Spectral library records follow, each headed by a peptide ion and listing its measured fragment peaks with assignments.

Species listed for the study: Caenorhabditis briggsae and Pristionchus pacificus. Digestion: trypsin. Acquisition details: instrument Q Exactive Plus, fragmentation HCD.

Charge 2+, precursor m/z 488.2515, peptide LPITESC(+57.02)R
[68.04,12.6]
[68.05,4.0]
[68.05,4.6]
[70.07,44.6] (imm(P))
[72.08,14.0]
[72.48,3.0]
[84.05,4.3] (imm(E-18))
[84.08,15.0]
[86.10,100.0] (imm(L/I))
[86.10,3.9]
[88.04,4.3]
[96.46,3.7]
[102.06,5.9] (imm(E))
[110.07,5.4]
[116.07,5.3]
[120.08,19.9]
[129.10,20.6]
[130.09,9.2]
[136.08,7.3]
[147.08,2.9]
[147.11,20.8]
[155.08,3.3]
[157.13,3.9]
[159.09,4.4]
[161.09,6.5]
[171.08,4.7]
[173.09,4.0]
[175.12,12.5] (y1)
[183.15,52.3] (a2)
[185.13,5.1]
[187.14,5.4] (internal-IT-28)
[189.09,11.6]
[211.14,47.7] (b2)
[215.14,4.2] (internal-IT)
[226.12,3.0]
[229.12,4.0]
[244.13,3.2]
[260.20,9.3]
[262.14,5.6]
[284.16,16.4]
[302.17,4.7]
[312.19,3.1] (internal-PIT)
[341.23,3.9]
[359.20,10.1]
[384.72,3.9]
[409.21,5.6]
[422.18,6.2] (y3)
[422.70,11.0] (y7-18(2+))
[431.71,78.6] (y7(2+))
[470.30,8.7]
[479.75,3.3]
[515.30,8.6]
[551.23,6.7] (y4)
[567.32,11.2]
[602.33,24.5]
[652.27,58.0] (y5)
[653.27,12.0]
[673.36,18.4]
[714.40,3.2]
[765.36,33.4] (y6)
[786.45,4.4]
[788.38,3.2]
[829.42,10.3]
[862.41,14.8] (y7)
Match probability: 99%

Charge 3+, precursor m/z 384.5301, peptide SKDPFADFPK
[81.03,1.7]
[84.05,1.7]
[84.08,8.6] (imm(K-17))
[86.10,12.8]
[96.47,3.1]
[102.06,2.0]
[112.02,3.8]
[115.09,4.1]
[116.07,5.1]
[120.08,100.0] (imm(F))
[125.03,1.7]
[129.10,10.9] (y1-18)
[130.09,2.4] (y1-17)
[142.03,3.0]
[143.04,5.6]
[147.11,7.6] (y1)
[157.13,3.7]
[159.08,1.6] (internal-AD-28)
[169.97,5.3]
[173.96,2.1]
[175.12,2.8]
[177.96,4.6]
[185.13,1.7]
[187.07,1.8] (internal-AD)
[187.98,6.7]
[199.98,4.4]
[200.61,4.9]
[213.09,4.0] (internal-DP)
[216.13,3.3] (b2)
[217.13,3.1] (internal-PF-28)
[217.99,4.8]
[226.15,6.7] (y2-18)
[230.63,3.2]
[233.61,1.6]
[235.11,3.4]
[244.17,46.9] (y2)
[245.13,2.3] (internal-PF)
[247.62,2.8]
[251.64,1.9]
[252.01,2.5]
[263.99,5.8]
[265.63,1.8]
[274.15,25.7]
[276.17,2.1]
[287.16,1.8]
[299.06,2.1]
[309.67,1.5]
[313.15,11.2] (b3-18)
[331.16,12.0] (b3)
[334.14,1.6] (internal-FAD)
[360.15,1.5] (internal-DPF)
[363.20,4.7]
[369.18,5.2]
[391.23,13.1] (y3)
[410.20,3.9] (b4-18)
[428.21,16.4] (b4)
[433.21,6.4]
[460.25,5.1]
[506.26,16.9] (y4)
[516.25,1.6]
[575.28,8.7] (b5)
[577.30,28.3] (y5)
[650.27,2.6]
[724.37,1.7] (y6)
Match probability: 99%